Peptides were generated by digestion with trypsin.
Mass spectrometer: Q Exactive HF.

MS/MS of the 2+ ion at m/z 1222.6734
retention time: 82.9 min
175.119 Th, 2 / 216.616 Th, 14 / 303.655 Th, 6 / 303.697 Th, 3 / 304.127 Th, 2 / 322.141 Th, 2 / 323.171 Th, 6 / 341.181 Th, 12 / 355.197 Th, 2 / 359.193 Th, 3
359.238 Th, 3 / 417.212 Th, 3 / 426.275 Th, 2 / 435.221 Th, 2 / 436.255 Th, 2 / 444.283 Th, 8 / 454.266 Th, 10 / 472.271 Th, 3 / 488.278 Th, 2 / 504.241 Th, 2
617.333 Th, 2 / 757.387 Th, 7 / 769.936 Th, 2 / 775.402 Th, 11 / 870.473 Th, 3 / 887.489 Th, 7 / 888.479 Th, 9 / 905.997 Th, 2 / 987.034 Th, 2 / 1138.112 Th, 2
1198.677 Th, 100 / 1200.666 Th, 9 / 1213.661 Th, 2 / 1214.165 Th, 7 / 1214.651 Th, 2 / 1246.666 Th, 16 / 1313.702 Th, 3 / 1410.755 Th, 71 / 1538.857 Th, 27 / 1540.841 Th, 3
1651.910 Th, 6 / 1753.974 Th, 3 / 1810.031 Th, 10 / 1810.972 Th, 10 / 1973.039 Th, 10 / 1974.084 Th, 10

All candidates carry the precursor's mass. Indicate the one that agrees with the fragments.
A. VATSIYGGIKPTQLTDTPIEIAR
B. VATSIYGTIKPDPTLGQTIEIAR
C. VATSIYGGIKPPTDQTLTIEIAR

VATSIYGTIKPDPTLGQTIEIAR, listed as B. The b and y ions that match come to 8 for A, 16 for B and 8 for C.

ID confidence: 99%
Ions assigned: y_1 at 175.119; int YGT-H2O at 304.127; int YGT at 322.141; b_4-H2O at 341.181; b_4 at 359.193; y_3 at 359.238; int IYGT at 435.221; a_5 at 444.283; b_5-H2O at 454.266; b_5 at 472.271; y_4 at 488.278; b_6-H2O at 617.333; y_14++ at 769.936; b_8-H2O at 775.402; y_8-NH3 at 870.473; y_8 at 887.489; b_9-H2O at 888.479; y_18++ at 987.034; y_11 at 1198.677; prec-H2O++ at 1213.661; prec-NH3++ at 1214.165; b_12 at 1246.666; y_12 at 1313.702; y_13 at 1410.755; y_14 at 1538.857; b_15-NH3 at 1540.841; y_15 at 1651.910; y_17 at 1810.031; y_18 at 1973.039